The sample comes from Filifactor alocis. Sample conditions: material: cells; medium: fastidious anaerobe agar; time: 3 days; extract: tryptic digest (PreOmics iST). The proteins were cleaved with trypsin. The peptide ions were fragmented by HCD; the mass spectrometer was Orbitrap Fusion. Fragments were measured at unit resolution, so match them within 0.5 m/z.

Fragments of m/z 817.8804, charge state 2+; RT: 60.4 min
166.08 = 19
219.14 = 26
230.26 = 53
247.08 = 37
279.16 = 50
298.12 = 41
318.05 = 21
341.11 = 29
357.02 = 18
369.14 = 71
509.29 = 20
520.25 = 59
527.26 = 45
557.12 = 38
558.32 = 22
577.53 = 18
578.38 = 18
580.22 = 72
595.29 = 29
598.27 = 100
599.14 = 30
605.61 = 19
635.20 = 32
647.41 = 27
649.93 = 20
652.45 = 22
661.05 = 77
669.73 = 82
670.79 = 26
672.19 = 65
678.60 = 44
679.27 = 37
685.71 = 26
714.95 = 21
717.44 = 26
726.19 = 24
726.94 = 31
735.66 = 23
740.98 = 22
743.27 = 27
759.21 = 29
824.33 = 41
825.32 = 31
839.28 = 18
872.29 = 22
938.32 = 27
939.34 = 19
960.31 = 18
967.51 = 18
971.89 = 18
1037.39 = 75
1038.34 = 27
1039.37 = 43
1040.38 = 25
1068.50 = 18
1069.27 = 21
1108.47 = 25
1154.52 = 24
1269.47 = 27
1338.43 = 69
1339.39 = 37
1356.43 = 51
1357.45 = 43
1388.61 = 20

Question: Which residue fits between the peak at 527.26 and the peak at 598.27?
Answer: Gap of 71.01 observed, consistent with residue mass 71.04 for alanine (A).

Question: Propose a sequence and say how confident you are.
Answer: KTPAEAPENTDDSLF
Confidence in the match: 0.99

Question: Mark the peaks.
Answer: 166.08 -> y1, 230.26 -> b2, 279.16 -> y2, 509.29 -> b5-H2O, 520.25 -> b10²⁺, 527.26 -> b5, 580.22 -> b6-H2O, 598.27 -> b6, 599.14 -> b6 isotope, 635.20 -> b12²⁺, 679.27 -> y6-H2O or b13²⁺, 824.33 -> b8, 938.32 -> b9, 939.34 -> b9 isotope, 1037.39 -> y9, 1038.34 -> y9 isotope, 1039.37 -> b10, 1040.38 -> b10 isotope, 1108.47 -> y10, 1154.52 -> b11, 1269.47 -> b12, 1356.43 -> b13, 1357.45 -> b13 isotope, 1388.61 -> y13-NH3

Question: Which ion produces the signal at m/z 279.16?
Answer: It is y2 at m/z 279.16: the last 2 residues (LF), charge 1+.

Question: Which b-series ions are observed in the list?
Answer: b2, b5, b6, b8, b9, b10, b11, b12 and b13.

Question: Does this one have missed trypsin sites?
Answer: The peptide has 1, after K1.